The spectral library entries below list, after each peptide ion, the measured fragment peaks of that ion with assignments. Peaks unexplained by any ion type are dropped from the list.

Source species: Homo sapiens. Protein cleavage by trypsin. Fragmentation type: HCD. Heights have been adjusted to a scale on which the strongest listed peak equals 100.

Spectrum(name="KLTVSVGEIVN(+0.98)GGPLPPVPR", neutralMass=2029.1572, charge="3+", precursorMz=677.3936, mz_array=[102.055, 175.119, 272.172, 283.176, 294.181, 468.294, 548.325, 565.346, 628.408, 775.487, 814.469, 832.511, 889.529, 927.549, 1004.551, 1103.615], intensity_array=[14, 17, 21, 45, 10, 31, 9, 100, 8, 18, 30, 11, 18, 20, 36, 6], label=["imm E", "y1", "y2", "y5++", "internal PPV", "y4", "y5-NH3", "y5", "b6", "y7", "b8", "y8", "y9", "b9", "y10", "y11"])
Reliability: firm, 99%